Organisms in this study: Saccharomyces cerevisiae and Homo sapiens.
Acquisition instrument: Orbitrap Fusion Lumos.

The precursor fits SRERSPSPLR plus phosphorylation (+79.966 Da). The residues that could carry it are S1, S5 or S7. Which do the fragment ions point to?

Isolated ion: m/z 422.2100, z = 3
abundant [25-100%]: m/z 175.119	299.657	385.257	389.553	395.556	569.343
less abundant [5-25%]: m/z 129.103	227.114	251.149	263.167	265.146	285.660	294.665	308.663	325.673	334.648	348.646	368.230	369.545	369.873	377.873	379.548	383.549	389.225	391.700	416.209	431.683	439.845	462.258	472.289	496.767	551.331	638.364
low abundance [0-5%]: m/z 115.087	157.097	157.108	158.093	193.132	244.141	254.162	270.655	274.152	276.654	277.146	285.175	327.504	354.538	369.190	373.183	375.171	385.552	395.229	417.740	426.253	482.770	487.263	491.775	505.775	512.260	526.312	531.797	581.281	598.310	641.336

The site that agrees with b(5)++ at 348.646, y(4) at 472.289 and y(5) at 569.343 is S5 and not S7. The evidence from b(2) at 244.141, b(4)++ at 265.146 and b(3) at 373.183 fits S5 and not S1. The peptide is SRERS(+79.97)PSPLR, with the modification on S5.

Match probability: 99%
Ion assignments:
- 157.108: y(1)-H2O
- 158.093: y(1)-NH3
- 175.119: y(1)
- 193.132: y(3)++
- 227.114: b(2)-NH3
- 244.141: b(2)
- 265.146: b(4)++
- 285.175: y(5)++
- 299.657: b(5)-H3PO4++
- 348.646: b(5)++
- 368.230: y(3)-NH3
- 373.183: b(3)
- 385.257: y(3)
- 389.553: prec-H3PO4+++
- 391.700: b(7)-H3PO4++
- 395.229: internal PSPL
- 416.209: prec-H2O+++
- 431.683: b(7)-H2O++
- 462.258: y(8)-H3PO4++
- 472.289: y(4)
- 496.767: b(9)-H3PO4++
- 512.260: b(4)-NH3
- 551.331: y(5)-H2O
- 569.343: y(5)
- 598.310: b(5)-H3PO4
- 638.364: y(6)-H3PO4